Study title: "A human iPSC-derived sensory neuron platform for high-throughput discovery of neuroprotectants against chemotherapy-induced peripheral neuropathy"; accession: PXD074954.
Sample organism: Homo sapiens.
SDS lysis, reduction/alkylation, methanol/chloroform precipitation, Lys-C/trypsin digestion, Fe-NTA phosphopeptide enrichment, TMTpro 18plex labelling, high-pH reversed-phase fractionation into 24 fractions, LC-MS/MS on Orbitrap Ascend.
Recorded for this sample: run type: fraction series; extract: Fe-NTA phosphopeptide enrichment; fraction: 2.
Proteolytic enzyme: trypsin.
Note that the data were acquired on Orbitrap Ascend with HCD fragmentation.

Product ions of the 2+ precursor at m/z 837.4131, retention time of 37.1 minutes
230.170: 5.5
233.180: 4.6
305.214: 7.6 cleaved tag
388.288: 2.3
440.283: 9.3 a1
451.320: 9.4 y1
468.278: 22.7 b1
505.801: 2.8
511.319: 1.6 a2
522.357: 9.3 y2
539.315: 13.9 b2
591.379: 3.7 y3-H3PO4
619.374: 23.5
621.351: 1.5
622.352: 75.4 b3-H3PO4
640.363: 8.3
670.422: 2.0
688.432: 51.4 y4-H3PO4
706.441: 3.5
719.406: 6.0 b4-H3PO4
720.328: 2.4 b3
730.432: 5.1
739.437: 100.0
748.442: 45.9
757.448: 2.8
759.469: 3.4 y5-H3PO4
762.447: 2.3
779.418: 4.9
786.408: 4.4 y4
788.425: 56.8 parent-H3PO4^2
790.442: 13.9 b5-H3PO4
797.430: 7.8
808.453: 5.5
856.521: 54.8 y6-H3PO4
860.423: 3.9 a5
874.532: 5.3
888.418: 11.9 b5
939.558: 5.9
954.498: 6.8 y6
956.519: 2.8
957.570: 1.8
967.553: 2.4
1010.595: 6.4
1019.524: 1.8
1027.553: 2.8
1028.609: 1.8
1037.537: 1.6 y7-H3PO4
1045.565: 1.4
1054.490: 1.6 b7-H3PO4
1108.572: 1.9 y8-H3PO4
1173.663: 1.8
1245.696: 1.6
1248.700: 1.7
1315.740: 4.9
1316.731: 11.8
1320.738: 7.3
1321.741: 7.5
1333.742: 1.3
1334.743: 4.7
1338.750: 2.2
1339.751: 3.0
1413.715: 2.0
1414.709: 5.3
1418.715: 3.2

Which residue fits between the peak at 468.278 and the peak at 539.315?
The peaks are 71.037 apart, matching alanine (A) with residue mass 71.037.

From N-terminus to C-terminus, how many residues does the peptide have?
It contains 9 residues.

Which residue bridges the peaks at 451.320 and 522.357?
Here the gap is 71.037, a match for alanine (A) with its residue mass of 71.037.

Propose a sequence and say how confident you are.
[+304.2071]-YAT[+79.9663]PAPS[+79.9663]AK[+304.2071] - very high, 99%